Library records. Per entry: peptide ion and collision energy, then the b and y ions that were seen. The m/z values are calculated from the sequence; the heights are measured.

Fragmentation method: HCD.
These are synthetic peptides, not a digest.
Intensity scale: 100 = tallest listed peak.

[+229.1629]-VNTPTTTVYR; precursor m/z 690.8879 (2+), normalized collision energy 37
175.119:100.00 [y(1)]
329.239:71.00 [b(1)]
338.182:16.00 [y(2)]
419.227:2.00 [y(7)++]
437.251:10.00 [y(3)]
443.282:54.98 [b(2)]
538.298:8.00 [y(4)]
544.329:66.02 [b(3)]
639.346:7.00 [y(5)]
740.394:5.00 [y(6)]
742.430:18.99 [b(5)]
837.446:48.00 [y(7)]
843.477:15.00 [b(6)]
938.494:14.00 [y(8)]
944.525:27.00 [b(7)]
1043.593:14.00 [b(8)]
1052.537:50.98 [y(9)]
1206.657:14.00 [b(9)]

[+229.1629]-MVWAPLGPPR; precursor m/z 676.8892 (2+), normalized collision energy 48
175.119:18.99 [y(1)]
272.172:7.00 [y(2)]
361.211:100.00 [b(1)]
369.224:15.00 [y(3)]
426.246:17.00 [y(4)]
460.279:68.02 [b(2)]
539.330:3.00 [y(5)]
636.383:17.00 [y(6)]
646.358:38.99 [b(3)]
707.420:10.00 [y(7)]
717.396:40.99 [b(4)]
814.448:1.00 [b(5)]
893.499:9.00 [y(8)]
927.532:1.00 [b(6)]
984.554:2.00 [b(7)]
992.568:5.00 [y(9)]

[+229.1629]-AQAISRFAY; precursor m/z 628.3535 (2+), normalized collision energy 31
182.081:28.00 [y(1)]
253.118:21.00 [y(2)]
301.207:36.01 [b(1)]
428.764:77.00 [b(6)++]
429.266:50.98 [b(2)]
500.303:58.98 [b(3)]
502.298:30.00 [b(7)++]
537.817:58.98 [b(8)++]
613.387:100.00 [b(4)]
643.320:18.01 [y(5)]
700.419:29.00 [b(5)]
756.404:15.00 [y(6)]
827.441:42.99 [y(7)]
955.500:72.02 [y(8)]

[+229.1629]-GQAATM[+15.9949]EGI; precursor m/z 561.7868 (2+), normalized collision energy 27
132.102:25.00 [y(1)]
189.123:31.01 [y(2)]
318.166:16.00 [y(3)]
465.201:18.01 [y(4)]
486.287:20.00 [b(3)]
557.324:100.00 [b(4)]
658.372:83.01 [b(5)]
805.408:66.99 [b(6)]
934.450:37.99 [b(7)]
991.472:27.00 [b(8)]

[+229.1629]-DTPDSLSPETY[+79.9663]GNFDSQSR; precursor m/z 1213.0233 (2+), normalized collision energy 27
175.119:9.00 [y(1)]
262.151:11.00 [y(2)]
345.197:64.99 [b(1)]
390.210:5.00 [y(3)]
446.245:45.00 [b(2)]
477.242:87.01 [y(4)]
592.269:8.00 [y(5)]
658.325:100.00 [b(4)]
739.337:6.00 [y(6)]
745.357:11.00 [b(5)]
858.441:38.99 [b(6)]
910.401:10.00 [y(8)]
945.473:64.01 [b(7)]
990.405:4.00 [y(17)++]
1042.525:4.00 [b(8)]
1153.431:5.00 [y(9)]
1171.568:15.00 [b(9)]
1254.479:15.00 [y(10)]
1272.616:6.00 [b(10)]
1480.574:50.00 [y(12)]
1567.606:22.00 [y(13)]
1680.690:4.00 [y(14)]
1767.722:31.01 [y(15)]
1948.805:21.00 [b(15)]
1979.802:7.00 [y(17)]

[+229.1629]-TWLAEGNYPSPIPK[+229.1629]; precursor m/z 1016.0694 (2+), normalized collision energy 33
331.218:8.00 [b(1)]
376.276:4.00 [y(1)]
473.328:100.00 [y(2)]
517.297:11.00 [b(2)]
630.381:15.00 [b(3)]
683.465:13.00 [y(4)]
701.418:11.00 [b(4)]
770.497:3.00 [y(5)]
830.461:14.00 [b(5)]
867.550:21.00 [y(6)]
887.482:5.00 [b(6)]
1001.525:16.00 [b(7)]
1030.613:4.00 [y(7)]
1144.656:1.00 [y(8)]
1164.589:17.00 [b(8)]
1201.678:4.00 [y(9)]
1330.720:3.00 [y(10)]
1348.673:3.00 [b(10)]
1401.758:2.00 [y(11)]
1558.810:5.00 [b(12)]

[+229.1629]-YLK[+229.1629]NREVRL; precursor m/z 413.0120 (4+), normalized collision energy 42
132.102:4.00 [y(1)]
288.203:11.00 [y(2)]
378.578:6.00 [b(5)+++]
381.910:6.00 [y(7)+++]
387.271:34.01 [y(3)]
393.234:100.00 [b(1)]
393.733:2.00 [y(6)++]
419.605:4.00 [y(8)+++]
421.592:10.00 [b(6)+++]
432.291:32.01 [b(3)++]
454.615:16.00 [b(7)+++]
489.313:14.00 [b(4)++]
506.318:20.00 [b(2)]
516.314:17.00 [y(4)]

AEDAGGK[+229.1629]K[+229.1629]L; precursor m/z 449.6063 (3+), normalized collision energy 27
201.087:20.00 [b(2)]
316.114:12.00 [b(3)]
387.151:2.00 [b(4)]
423.812:3.00 [y(3)++]
452.323:10.00 [y(4)++]
480.834:48.00 [y(5)++]
489.360:6.00 [y(2)]
516.352:28.00 [y(6)++]
573.866:100.00 [y(7)++]
638.387:6.00 [y(8)++]

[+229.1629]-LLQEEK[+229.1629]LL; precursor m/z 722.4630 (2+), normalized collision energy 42
343.254:100.00 [b(1)]
456.338:40.99 [b(2)]
584.397:27.00 [b(3)]
600.374:20.00 [b(6)++]
602.444:21.00 [y(3)]
656.916:7.00 [b(7)++]
713.440:28.00 [b(4)]
731.486:15.00 [y(4)]
842.482:25.00 [b(5)]
860.529:16.00 [y(5)]
988.588:13.00 [y(6)]
1101.672:17.00 [y(7)]

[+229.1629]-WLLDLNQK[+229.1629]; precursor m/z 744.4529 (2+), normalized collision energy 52
376.276:25.00 [y(1)]
416.250:100.00 [b(1)]
504.334:8.00 [y(2)]
529.334:28.00 [b(2)]
618.377:5.00 [y(3)]
642.418:8.00 [b(3)]
731.461:3.00 [y(4)]
757.445:22.00 [b(4)]
846.488:1.00 [y(5)]

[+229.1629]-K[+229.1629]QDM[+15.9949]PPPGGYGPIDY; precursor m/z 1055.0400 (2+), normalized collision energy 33
182.081:2.00 [y(1)]
297.108:6.00 [y(2)]
410.192:2.00 [y(3)]
507.245:23.00 [y(4)]
564.266:17.00 [y(5)]
587.428:17.00 [b(1)]
634.857:1.00 [b(7)++]
663.368:10.00 [b(8)++]
691.879:18.01 [b(9)++]
715.487:9.00 [b(2)]
773.410:22.00 [b(10)++]
784.351:3.00 [y(7)]
801.921:39.99 [b(11)++]
830.514:100.00 [b(3)]
850.448:4.00 [b(12)++]
906.990:10.00 [b(13)++]
938.425:15.00 [y(9)]
964.503:20.00 [b(14)++]
977.549:41.99 [b(4)]
1035.478:28.00 [y(10)]
1074.602:6.00 [b(5)]
1132.531:31.01 [y(11)]
1171.655:2.00 [b(6)]
1279.566:2.00 [y(12)]
1325.729:4.00 [b(8)]
1382.750:5.00 [b(9)]
1545.814:5.00 [b(10)]
1602.835:3.00 [b(11)]

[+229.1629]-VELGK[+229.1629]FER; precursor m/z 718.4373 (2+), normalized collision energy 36
175.119:100.00 [y(1)]
304.162:8.00 [y(2)]
329.239:62.01 [b(1)]
451.230:9.00 [y(3)]
458.281:64.99 [b(2)]
489.800:29.00 [y(6)++]
493.326:13.00 [b(5)++]
554.322:10.00 [y(7)++]
566.860:10.00 [b(6)++]
571.365:18.01 [b(3)]
628.387:8.00 [b(4)]
631.381:52.98 [b(7)++]
808.488:6.00 [y(4)]
865.509:29.00 [y(5)]
978.593:62.99 [y(6)]
985.645:13.00 [b(5)]
1107.636:93.02 [y(7)]
1132.713:13.00 [b(6)]
1261.756:93.99 [b(7)]

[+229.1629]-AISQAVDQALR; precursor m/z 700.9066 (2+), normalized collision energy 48
175.119:93.99 [y(1)]
288.203:10.00 [y(2)]
301.207:100.00 [b(1)]
359.240:10.00 [y(3)]
414.291:39.99 [b(2)]
487.299:58.01 [y(4)]
501.323:21.00 [b(3)]
629.382:34.01 [b(4)]
700.419:28.00 [b(5)]
772.431:3.00 [y(7)]
799.488:3.00 [b(6)]
900.490:1.00 [y(8)]
914.514:10.00 [b(7)]
987.522:3.00 [y(9)]
1042.573:1.00 [b(8)]
1100.606:1.00 [y(10)]
1226.694:1.00 [b(10)]

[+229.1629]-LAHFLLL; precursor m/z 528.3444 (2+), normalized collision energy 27
245.186:10.00 [y(2)]
349.713:70.02 [b(4)++]
406.255:100.00 [b(5)++]
414.291:2.00 [b(2)]
462.797:48.00 [b(6)++]
505.338:1.00 [y(4)]
551.350:15.00 [b(3)]
698.419:9.00 [b(4)]
811.503:9.00 [b(5)]